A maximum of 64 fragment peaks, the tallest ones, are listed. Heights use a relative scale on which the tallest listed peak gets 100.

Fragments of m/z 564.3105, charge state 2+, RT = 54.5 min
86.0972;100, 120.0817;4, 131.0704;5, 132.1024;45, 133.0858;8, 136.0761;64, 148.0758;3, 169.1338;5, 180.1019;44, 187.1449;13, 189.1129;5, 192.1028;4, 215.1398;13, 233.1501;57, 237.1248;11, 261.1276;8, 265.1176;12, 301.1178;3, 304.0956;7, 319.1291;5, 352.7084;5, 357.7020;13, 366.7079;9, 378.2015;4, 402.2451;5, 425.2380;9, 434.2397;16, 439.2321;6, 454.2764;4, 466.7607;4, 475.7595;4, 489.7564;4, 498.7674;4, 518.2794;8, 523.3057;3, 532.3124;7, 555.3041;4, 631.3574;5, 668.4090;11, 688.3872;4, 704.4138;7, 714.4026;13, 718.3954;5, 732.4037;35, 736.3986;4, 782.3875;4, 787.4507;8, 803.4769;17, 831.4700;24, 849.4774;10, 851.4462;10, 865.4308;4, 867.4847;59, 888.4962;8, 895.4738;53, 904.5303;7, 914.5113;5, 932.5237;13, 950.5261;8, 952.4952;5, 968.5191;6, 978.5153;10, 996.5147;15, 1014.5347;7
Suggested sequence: LM(+15.99)TRLTYTL 99%
Calculated monoisotopic mass: 1126.6056 Da; Precursor error: +0.7 ppm; Bond coverage: 7 of 8; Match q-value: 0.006; Observed mass: 1126.606 Da; Residues whose order the peaks leave open: T3-R4
Ions assigned:
86.0972;100 immonium L/I, 120.0817;4 ?, 131.0704;5 ?, 132.1024;45 y1, 133.0858;8 ?, 136.0761;64 immonium Y, 148.0758;3 ?, 169.1338;5 ?, 180.1019;44 ?, 187.1449;13 ?, 189.1129;5 ?, 192.1028;4 ?, 215.1398;13 y2-H2O, 233.1501;57 y2, 237.1248;11 int. TY-CO, 261.1276;8 b2, 265.1176;12 int. TY, 301.1178;3 ?, 304.0956;7 ?, 319.1291;5 ?, 352.7084;5 ?, 357.7020;13 b6-H2O++, 366.7079;9 b6++, 378.2015;4 y3-H2O, 402.2451;5 ?, 425.2380;9 y7-H2O++, 434.2397;16 ?, 439.2321;6 b7-H2O++, 454.2764;4 b4-CH4SO, 466.7607;4 ?, 475.7595;4 ?, 489.7564;4 b8-H2O++, 498.7674;4 b8++, 518.2794;8 b4, 523.3057;3 ?, 532.3124;7 parent-CH4SO++, 555.3041;4 parent-H2O++, 631.3574;5 b5, 668.4090;11 b6-CH4SO, 688.3872;4 ?, 704.4138;7 a6, 714.4026;13 b6-H2O, 718.3954;5 ?, 732.4037;35 b6, 736.3986;4 ?, 782.3875;4 ?, 787.4507;8 ?, 803.4769;17 ?, 831.4700;24 b7-CH4SO, 849.4774;10 y7-H2O, 851.4462;10 ?, 865.4308;4 ?, 867.4847;59 y7, 888.4962;8 ?, 895.4738;53 b7, 904.5303;7 ?, 914.5113;5 ?, 932.5237;13 b8-CH4SO, 950.5261;8 ?, 952.4952;5 ?, 968.5191;6 ?, 978.5153;10 b8-H2O, 996.5147;15 b8, 1014.5347;7 y8

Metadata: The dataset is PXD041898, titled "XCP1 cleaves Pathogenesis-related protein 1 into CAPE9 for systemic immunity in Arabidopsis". The sample was sourced from Arabidopsis thaliana. The sample: material: Leaf; genotype: wild type; treatment: salicylic acid. Protein digestion was performed with trypsin. Spectra from Q Exactive HF.